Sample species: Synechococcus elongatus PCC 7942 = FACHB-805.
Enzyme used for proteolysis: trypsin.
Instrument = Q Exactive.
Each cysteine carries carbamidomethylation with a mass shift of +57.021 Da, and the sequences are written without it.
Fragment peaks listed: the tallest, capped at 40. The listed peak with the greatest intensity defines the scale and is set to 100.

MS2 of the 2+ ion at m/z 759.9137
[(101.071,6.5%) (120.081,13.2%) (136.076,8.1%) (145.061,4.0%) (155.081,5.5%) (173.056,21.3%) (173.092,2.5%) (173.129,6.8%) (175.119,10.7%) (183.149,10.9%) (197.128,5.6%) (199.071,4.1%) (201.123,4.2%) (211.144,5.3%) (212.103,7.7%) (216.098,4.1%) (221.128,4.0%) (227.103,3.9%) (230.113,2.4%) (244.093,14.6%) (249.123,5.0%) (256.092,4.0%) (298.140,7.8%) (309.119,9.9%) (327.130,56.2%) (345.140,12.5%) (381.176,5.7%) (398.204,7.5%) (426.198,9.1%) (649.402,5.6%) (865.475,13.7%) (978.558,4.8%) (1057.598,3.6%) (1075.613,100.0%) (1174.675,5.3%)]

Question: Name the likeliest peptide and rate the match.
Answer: DGATVPLSEFLTIR, 99%

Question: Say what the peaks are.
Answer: y1 at 175.119, y5 at 649.402, y7 at 865.475, y8 at 978.558, y9 at 1075.613, y10 at 1174.675, b2 at 173.056, b3 at 244.093, b4 at 345.140, y9-H2O at 1057.598, b4-H2O at 327.130, b5-H2O at 426.198, a2 at 145.061, a3 at 216.098, int. AT-H2O at 155.081, int. AT at 173.092, int. TV-CO at 173.129, int. PL-CO at 183.149, int. VP at 197.128, int. TV at 201.123, int. PL at 211.144, int. GAT-H2O at 212.103, int. GAT at 230.113, immonium F at 120.081

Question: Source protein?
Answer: Hydrophobe/amphiphile efflux-1 HAE1 (Synpcc7942_2369, Q31KM0), residues 798 to 811 (shared; other genes: 1).